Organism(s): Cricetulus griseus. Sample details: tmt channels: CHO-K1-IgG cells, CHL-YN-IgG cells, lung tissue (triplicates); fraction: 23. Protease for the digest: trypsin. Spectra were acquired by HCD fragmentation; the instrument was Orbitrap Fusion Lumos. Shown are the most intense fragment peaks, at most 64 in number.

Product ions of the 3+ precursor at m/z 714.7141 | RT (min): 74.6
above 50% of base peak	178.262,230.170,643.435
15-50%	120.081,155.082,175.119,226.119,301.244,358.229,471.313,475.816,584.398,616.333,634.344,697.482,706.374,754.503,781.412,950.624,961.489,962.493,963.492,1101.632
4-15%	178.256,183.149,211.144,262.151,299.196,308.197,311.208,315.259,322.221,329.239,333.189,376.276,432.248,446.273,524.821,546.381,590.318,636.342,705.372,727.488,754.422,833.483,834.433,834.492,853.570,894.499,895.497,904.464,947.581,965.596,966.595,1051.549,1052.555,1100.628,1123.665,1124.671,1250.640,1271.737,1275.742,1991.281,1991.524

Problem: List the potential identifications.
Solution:
#1 [+229.1629]-AMTTFLSSLGAQC[+57.0215]VIASR (almost certain)

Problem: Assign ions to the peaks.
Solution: y(1) 175.12 | y(2) 262.15 | y(3) 333.19 | y(4) 446.27 | y(6) 705.37 | y(8) 904.46 | y(9) 961.49 | b(2) 432.25 | b(4) 634.34 | b(5) 781.41 | b(6) 894.50 | b(4)-H2O 616.33 | imm F 120.08 | whole tag 230.17 | y(9) M+1 962.49 | y(9) M+2 963.49
Further peaks fit a co-eluting peptide: [+229.1629]-QILLGPNTGLSGGMPGALPPLPGK[+229.1629]I (4+), giving b(2) 471.31 | y(3) 546.38 | b(3) 584.40 | y(4) 643.44 | b(4) 697.48 | b(5) 754.50 | y(6) 853.57 | y(7) 950.62 | b(7) 965.60 | b(9) 1123.67